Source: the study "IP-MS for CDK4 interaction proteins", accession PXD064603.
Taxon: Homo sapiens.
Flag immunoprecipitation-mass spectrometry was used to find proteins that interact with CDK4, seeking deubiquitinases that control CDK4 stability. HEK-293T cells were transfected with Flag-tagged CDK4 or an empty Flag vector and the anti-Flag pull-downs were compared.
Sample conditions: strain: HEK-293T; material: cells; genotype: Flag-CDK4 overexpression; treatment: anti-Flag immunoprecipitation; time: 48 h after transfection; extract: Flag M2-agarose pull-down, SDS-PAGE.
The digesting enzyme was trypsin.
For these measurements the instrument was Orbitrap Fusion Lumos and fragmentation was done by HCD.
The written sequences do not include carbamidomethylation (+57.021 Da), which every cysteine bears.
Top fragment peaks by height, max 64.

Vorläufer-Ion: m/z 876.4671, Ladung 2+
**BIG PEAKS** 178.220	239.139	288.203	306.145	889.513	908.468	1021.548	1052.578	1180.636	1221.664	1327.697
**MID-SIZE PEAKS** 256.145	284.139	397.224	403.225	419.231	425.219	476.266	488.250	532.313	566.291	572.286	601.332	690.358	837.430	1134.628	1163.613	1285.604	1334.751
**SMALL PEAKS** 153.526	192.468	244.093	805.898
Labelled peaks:
ion	m/z
y2 +IR	288.203
y4 +YD	566.291
y7 +PII	889.513
y8 +Y	1052.578
y9 +Q	1180.636
y10 +F	1327.697
b2 +(fo)-IP	239.139
b3 +W	425.219
b4 +F	572.286
y9-NH3	1163.613
a3	397.224
int(PW-CO)	256.145
int(PW)	284.139
Leading candidate: (fo)-IPWFQYPIIYDIR (confidence 85%)
Molecular formula: C88H122N18O20
Precursor error: +6.5 ppm
Intensity explained: 48%
Bonds covered: 7 of 12
Source protein: Prohibitin-2 (PHB2, Q99623)
Protein positions: 72-84
Protein's organism: Homo sapiens
Observed mass: 1750.920 Da